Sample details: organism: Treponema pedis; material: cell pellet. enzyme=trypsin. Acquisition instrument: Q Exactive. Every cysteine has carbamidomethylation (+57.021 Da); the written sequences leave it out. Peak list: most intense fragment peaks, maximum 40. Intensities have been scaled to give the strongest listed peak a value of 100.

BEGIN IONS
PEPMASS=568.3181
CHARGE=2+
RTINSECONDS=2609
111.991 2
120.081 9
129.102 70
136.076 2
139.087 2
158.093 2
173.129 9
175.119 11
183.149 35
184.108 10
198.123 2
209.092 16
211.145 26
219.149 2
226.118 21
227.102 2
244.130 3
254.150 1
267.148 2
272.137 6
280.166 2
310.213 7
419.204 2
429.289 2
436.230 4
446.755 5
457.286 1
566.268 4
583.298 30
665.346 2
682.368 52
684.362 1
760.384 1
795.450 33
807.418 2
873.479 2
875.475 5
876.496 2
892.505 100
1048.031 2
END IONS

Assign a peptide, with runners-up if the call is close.
DKPLVFFNR
Probability: 99%

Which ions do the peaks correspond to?
y7+ at 892.51 | y5+ at 682.37 | internal PL-CO at 183.15 | y6+ at 795.45 | y4+ at 583.30 | internal PL at 211.15 | b2-H2O+ at 226.12 | y1+ at 175.12 | immonium F at 120.08 | internal PLV at 310.21 | y2-NH3+ at 272.14 | y7++ at 446.76 | y7-NH3+ at 875.48 | y3+ at 436.23 | y4-NH3+ at 566.27 | b2+ at 244.13 | y3-NH3+ at 419.20 | y1-NH3+ at 158.09 | b2-NH3+ at 227.10 | y5-NH3+ at 665.35

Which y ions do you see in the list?
y1, y3, y4, y5, y6 and y7.

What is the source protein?
Monosaccharide ABC transporter substrate-binding protein, CUT2 family (TC 3.A.1.2.-) (SAMN04487775_10679, A0A1I3L6M7, Treponema bryantii), residues 33 to 41 (other genes whose proteins hold it: 2).

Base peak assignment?
You are looking at y7+ at m/z 892.505, which corresponds to the last 7 residues (PLVFFNR), charge 1+.

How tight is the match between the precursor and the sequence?
Taking 568.3166 as the calculated m/z, the error equals +2.7 ppm.